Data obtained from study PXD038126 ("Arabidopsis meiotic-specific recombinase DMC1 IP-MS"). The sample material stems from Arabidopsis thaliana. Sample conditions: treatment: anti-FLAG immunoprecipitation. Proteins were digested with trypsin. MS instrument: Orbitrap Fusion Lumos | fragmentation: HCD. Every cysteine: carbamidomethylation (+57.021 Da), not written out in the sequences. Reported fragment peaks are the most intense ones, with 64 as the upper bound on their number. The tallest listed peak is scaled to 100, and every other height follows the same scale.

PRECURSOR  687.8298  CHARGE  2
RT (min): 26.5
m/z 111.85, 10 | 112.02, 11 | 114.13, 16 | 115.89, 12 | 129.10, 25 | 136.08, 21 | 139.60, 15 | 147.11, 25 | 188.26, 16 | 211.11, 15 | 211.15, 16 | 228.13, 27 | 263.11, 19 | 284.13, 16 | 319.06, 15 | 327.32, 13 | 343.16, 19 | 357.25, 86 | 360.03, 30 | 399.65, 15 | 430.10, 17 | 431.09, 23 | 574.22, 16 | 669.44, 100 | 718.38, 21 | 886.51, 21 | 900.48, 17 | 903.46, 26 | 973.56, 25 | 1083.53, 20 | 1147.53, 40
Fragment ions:
mz,ion
147.11,y_1 +K
357.25,y_3 +PL
718.38,y_6 +DM(ox)V
903.46,y_8 +NA
1147.53,y_10 +DE
228.13,b_2 +LN
343.16,b_3 +D
129.10,y_1-H2O
1083.53,y_10-CH4SO
211.11,b_2-NH3
Assignment: LNDENADM(ox)VPLK
Est. probability: 0.99
PTMs: oxidation on M8
Formula: C57H95N15O22S
Calculated monoisotopic mass: 1373.6497 Da
Precursor error: -3.4 ppm
Matched intensity: 41%
Backbone bonds with an ion: 6 of 11
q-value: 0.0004
Neutral mass: 1373.645 Da
Order not shown by the fragments: L1-N2, N5-A6, D7-V9, P10-L11